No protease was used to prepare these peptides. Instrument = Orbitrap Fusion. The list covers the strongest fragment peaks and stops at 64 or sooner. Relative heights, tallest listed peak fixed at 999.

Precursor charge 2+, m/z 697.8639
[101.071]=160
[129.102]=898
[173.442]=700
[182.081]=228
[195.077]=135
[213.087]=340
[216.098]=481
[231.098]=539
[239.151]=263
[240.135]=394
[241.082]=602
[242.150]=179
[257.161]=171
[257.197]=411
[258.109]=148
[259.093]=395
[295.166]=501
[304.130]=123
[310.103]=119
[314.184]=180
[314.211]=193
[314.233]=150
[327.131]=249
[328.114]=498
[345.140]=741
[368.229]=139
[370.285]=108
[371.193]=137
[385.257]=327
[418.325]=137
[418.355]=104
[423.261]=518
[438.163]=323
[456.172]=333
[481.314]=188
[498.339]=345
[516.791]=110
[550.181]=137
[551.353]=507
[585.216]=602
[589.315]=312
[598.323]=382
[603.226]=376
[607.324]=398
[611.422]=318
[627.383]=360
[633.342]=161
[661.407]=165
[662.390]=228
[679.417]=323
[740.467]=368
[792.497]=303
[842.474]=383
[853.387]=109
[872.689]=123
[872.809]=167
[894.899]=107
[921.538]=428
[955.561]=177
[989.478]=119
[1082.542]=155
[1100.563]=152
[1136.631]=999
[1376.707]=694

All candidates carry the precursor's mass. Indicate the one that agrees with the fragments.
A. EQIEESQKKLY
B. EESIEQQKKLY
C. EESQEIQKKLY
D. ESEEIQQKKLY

Result: C, EESQEIQKKLY. Matching the b and y ions to the spectrum gives 10 for A, 10 for B, 13 for C and 8 for D.

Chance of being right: 99%
Peak identities: 182.081 -> y1, 295.166 -> y2, 423.261 -> y3, 551.353 -> y4, 679.417 -> y5, 792.497 -> y6, 921.538 -> y7, 1136.631 -> y9, 633.342 -> y10++, 259.093 -> b2, 603.226 -> b5, 1100.563 -> b9, 607.324 -> b10++, 662.390 -> y5-NH3, 516.791 -> y8-NH3++, 241.082 -> b2-H2O, 328.114 -> b3-H2O, 456.172 -> b4-H2O, 585.216 -> b5-H2O, 1082.542 -> b9-H2O, 598.323 -> b10-H2O++, 231.098 -> a2, 216.098 -> internal-SQ, 242.150 -> internal-IQ, 257.161 -> internal-QK, 257.197 -> internal-KK, 258.109 -> internal-QE, 327.131 -> internal-ESQ-H2O, 345.140 -> internal-ESQ, 371.193 -> internal-QEI, 385.257 -> internal-QKK, 498.339 -> internal-IQKK, 101.071 -> Imm-Q